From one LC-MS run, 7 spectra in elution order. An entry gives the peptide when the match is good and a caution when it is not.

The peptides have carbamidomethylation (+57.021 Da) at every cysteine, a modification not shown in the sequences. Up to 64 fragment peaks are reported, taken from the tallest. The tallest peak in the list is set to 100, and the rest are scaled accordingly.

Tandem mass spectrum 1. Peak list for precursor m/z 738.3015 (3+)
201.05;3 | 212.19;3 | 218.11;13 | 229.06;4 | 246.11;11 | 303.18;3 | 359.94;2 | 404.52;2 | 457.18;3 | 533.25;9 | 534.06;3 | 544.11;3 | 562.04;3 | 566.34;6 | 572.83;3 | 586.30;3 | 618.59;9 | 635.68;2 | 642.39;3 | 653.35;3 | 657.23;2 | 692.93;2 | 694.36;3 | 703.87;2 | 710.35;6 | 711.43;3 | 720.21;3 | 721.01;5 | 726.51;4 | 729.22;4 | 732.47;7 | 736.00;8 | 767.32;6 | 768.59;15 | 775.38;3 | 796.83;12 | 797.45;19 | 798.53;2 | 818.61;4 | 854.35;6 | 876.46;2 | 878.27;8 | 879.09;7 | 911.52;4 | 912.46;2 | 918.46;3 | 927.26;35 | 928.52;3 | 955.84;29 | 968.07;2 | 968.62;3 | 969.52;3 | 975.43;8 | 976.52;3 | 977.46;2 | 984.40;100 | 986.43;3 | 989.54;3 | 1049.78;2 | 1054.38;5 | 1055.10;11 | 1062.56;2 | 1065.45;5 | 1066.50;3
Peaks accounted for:
* 989.54 = y8
* 618.59 = y10++
* 955.84 = y16++
* 984.40 = y17++
* 797.45 = b14++
Candidate peptides: {"DEGSDIDDEDMEELLNDTR picked at isotope +2": "85%", "DEGSDIDDEDMEELLN[Deamidated]DTR picked at isotope +1": "15%"}
Share of listed intensity explained: 35%; Cleavages seen: 5 of 18; Observed mass: 2211.883 Da (M+2 peak); Residues the ladder does not order: D1-E2, S4-E9, D10-M11, E12-L14, L15-R19

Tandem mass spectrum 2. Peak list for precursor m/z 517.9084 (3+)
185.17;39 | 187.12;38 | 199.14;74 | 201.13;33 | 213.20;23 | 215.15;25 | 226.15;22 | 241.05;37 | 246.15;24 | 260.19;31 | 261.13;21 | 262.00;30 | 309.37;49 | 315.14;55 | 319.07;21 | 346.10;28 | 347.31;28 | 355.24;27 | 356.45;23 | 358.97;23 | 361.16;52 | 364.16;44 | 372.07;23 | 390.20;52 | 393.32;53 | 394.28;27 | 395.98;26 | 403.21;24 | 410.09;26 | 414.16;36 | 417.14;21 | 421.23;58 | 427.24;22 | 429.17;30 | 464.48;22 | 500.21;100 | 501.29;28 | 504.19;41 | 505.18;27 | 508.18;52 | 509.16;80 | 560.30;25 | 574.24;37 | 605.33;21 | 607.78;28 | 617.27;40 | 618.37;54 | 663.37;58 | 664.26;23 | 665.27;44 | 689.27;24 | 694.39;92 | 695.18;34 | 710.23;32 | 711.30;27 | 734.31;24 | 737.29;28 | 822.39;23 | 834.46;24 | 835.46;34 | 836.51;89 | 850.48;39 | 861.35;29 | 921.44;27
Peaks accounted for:
* 262.00 = y2
* 393.32 = y3
* 508.18 = y4
* 694.39 = y6
* 421.23 = y7++
* 414.16 = b3
* 710.23 = b6
* 429.17 = b7++
* 689.27 = b12++
Candidate peptides: {"EHFPQAFSVDMSR picked at isotope +1": "99%"}
Share of listed intensity explained: 17%; Cleavages seen: 7 of 12; Observed mass: 1550.703 Da (M+1 peak); Residues the ladder does not order: E1-F3, P4-A6, S8-V9

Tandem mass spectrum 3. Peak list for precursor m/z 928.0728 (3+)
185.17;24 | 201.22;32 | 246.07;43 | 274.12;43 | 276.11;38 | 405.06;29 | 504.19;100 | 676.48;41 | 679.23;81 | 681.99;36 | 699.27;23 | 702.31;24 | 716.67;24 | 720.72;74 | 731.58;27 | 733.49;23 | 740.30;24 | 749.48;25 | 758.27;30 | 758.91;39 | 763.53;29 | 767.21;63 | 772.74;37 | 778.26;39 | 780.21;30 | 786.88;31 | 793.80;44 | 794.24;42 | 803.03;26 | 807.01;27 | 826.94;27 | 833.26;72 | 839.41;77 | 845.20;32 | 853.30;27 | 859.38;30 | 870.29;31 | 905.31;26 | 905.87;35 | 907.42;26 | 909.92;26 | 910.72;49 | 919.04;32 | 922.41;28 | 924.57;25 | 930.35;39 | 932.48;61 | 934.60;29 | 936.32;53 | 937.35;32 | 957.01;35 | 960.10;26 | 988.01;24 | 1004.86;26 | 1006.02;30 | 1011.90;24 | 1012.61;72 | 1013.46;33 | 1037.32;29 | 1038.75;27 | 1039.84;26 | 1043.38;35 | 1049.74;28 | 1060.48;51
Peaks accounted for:
* 679.23 = y6
* 778.26 = y7
* 936.32 = y9
* 1037.32 = y10
* 1011.90 = y19++
* 274.12 = b2
* 758.27 = b6
* 720.72 = b12++
* 740.30 = b6-H2O
* 246.07 = y2 or a2
* 937.35 = y9 13C
Candidate peptides: {"SWNCPLPRPDGCMGDTSAVSSVCAR picked at isotope +2": "65%"}
Observed mass: 2781.197 Da (M+2 peak)

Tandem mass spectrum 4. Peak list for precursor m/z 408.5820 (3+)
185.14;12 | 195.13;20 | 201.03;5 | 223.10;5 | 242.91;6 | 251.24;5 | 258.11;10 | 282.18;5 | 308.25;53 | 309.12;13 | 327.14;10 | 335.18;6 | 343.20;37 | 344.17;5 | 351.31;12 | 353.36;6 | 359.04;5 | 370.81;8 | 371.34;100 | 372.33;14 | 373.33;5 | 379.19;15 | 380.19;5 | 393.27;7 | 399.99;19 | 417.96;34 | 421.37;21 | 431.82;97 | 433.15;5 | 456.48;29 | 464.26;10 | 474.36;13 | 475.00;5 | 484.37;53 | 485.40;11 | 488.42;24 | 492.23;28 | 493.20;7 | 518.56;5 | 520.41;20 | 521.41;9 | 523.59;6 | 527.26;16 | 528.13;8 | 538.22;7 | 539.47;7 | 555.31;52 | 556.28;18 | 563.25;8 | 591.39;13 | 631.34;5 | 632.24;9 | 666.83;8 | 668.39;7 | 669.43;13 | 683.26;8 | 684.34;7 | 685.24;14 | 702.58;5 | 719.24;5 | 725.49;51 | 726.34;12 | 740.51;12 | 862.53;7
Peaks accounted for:
* 669.43 = y6
* 740.51 = y7
* 370.81 = y7++
* 258.11 = b2
* 484.37 = b4
* 555.31 = b5
* 668.39 = b6
* 725.49 = b7
* 862.53 = b8
* 431.82 = b8++
* 488.42 = b9++
* 343.20 = a3
* 485.40 = b4 13C
* 726.34 = b7 13C
Candidate peptides: {"RTIIALGHLVM": "99%"}
Share of listed intensity explained: 37%; Cleavages seen: 7 of 10; Observed mass: 1222.724 Da; Residues the ladder does not order: R1-T2, V10-M11

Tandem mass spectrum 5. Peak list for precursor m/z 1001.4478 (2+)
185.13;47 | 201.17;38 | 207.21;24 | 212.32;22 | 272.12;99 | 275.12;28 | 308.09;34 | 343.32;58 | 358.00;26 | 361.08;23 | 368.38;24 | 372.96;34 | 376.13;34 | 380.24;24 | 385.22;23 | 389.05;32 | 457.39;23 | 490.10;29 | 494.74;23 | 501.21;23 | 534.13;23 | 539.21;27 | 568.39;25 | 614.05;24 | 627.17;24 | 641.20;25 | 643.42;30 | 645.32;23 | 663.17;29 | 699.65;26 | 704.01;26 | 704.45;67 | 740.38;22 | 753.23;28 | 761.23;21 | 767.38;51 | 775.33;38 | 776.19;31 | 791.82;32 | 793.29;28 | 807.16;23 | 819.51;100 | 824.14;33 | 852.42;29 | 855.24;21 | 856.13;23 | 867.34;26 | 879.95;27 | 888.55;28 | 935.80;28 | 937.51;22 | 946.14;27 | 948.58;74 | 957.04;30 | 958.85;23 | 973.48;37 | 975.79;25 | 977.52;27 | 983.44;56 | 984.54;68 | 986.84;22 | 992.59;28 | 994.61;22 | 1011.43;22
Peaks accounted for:
* 272.12 = y2
* 343.32 = y3
* 490.10 = y4
* 704.45 = y6
* 819.51 = y7
* 948.58 = y8
* 539.21 = y9++
* 389.05 = b3
* 824.14 = b7
* 201.17 = a2
* 361.08 = a3
* 992.59 = precursor-H2O++
Candidate peptides: {"LDCSQGYTEEN[Deamidated]TIFAPR": "99%"}
Share of listed intensity explained: 29%; Cleavages seen: 9 of 16; Observed mass: 2000.881 Da; Residues the ladder does not order: L1-C3, S4-Y7, T12-I13, P16-R17

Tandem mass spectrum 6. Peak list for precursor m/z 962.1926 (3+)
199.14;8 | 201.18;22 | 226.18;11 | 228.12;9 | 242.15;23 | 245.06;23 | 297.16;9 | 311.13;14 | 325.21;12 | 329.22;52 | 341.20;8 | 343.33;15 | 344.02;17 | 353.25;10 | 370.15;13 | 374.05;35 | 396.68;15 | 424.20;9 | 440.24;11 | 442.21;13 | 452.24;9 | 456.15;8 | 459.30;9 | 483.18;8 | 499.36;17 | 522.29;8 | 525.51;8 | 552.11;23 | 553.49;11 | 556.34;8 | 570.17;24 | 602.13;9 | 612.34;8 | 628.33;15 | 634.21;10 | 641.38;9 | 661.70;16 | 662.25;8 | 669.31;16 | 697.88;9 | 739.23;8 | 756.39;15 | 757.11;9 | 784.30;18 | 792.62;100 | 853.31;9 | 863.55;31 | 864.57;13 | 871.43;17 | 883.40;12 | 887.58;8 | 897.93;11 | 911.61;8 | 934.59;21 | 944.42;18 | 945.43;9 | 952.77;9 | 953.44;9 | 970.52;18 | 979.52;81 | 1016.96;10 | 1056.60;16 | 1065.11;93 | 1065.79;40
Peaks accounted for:
* 792.62 = y7
* 863.55 = y8
* 934.59 = y9
* 552.11 = y11++
* 1065.11 = y23++
* 201.18 = b2
* 329.22 = b3
* 499.36 = b5
* 756.39 = b8
* 864.57 = y8 13C
Candidate peptides: {"SLQLGAVSPGTLTASGVVSGPAAAPAAQHLR": "90%"}
Share of listed intensity explained: 34%; Cleavages seen: 8 of 30; Observed mass: 2883.556 Da; Residues the ladder does not order: S1-L2, L4-G5, A6-S8, P9-G20, P21-A22, P25-R31

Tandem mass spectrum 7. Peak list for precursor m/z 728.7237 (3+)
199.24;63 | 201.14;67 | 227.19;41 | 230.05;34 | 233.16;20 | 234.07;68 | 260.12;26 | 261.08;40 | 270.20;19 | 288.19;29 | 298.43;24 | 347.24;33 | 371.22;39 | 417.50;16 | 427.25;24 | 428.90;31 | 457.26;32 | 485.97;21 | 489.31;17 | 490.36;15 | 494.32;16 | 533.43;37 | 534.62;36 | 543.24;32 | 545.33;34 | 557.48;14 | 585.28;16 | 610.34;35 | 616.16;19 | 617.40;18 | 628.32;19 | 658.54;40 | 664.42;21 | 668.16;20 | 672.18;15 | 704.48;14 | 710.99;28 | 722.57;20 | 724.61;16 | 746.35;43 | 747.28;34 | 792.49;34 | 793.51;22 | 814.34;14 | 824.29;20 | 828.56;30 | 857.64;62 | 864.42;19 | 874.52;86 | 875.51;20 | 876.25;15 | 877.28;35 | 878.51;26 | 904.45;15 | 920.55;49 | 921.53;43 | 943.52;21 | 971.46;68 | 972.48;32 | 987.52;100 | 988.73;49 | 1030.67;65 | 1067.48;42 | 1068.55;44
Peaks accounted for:
* 260.12 = y2
* 489.31 = y4
* 617.40 = y5
* 746.35 = y6
* 874.52 = y7
* 987.52 = y8
* 494.32 = y8++
* 664.42 = y11++
* 864.42 = y15++
* 261.08 = b2
* 457.26 = b4
* 971.46 = b9
* 543.24 = b10++
* 710.99 = b13-H2O++
* 233.16 = a2
* 875.51 = y7 13C
* 972.48 = b9 13C
Candidate peptides: {"PYPVPTSDNILIQEQTQLK": "99%"}
Share of listed intensity explained: 29%; Cleavages seen: 11 of 18; Observed mass: 2183.149 Da; Residues the ladder does not order: P1-Y2, P3-V4, P5-D8, T16-Q17, L18-K19

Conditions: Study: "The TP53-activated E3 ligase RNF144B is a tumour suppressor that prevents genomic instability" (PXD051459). organism=Mus musculus. The study asks which proteins the TP53 target E3 ubiquitin ligase RNF144B controls during suppression of transformation. Oncogene-expressing (E1A and HRas G12V) mouse embryonic fibroblasts carrying a control shRNA against Renilla luciferase or an shRNA against Rnf144b were compared by label-free steady-state proteomics in three biological replicates each. Sample conditions: material: oncogene-expressing (E1A, HRas G12V) mouse embryonic fibroblasts; genotype: control shRNA (Renilla); medium: DMEM with 10% FBS. Protease: trypsin. Precursors were fragmented using HCD; instrument: Orbitrap Eclipse. Expect fragment mass errors of up to 0.5 m/z.